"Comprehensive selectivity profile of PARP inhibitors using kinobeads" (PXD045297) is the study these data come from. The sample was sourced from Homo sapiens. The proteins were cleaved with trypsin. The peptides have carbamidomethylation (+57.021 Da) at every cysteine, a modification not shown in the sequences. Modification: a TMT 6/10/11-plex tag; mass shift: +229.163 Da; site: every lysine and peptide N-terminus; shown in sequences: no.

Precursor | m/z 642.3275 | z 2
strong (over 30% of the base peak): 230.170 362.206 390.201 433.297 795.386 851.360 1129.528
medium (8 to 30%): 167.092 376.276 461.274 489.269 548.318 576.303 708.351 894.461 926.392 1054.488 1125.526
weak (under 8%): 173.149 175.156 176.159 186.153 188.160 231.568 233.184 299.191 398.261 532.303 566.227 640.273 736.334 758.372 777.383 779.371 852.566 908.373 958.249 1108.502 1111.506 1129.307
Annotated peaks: y1 +K 376.28, y2 +G 433.30, y3 +D 548.32, y4 +C 708.35, y5 +S 795.39, y6 +V 894.46, b1 +C 390.20, b2 +V 489.27, b3 +S 576.30, b4 +C 736.33, b5 +D 851.36, b6 +G 908.37, y5-H2O 777.38, a1 362.21, a2 461.27, cleaved tag 230.17
Matches:
  CVSCDGK (99%)
Modifications: only the fixed ones | Monoisotopic mass: 1282.6415 Da | Bond coverage: 6 of 6 | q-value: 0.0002 | Protein match: Tyrosine-protein kinase CSK (CSK, P41240) | Measured neutral mass: 1282.640 Da | Residues the ladder does not order: none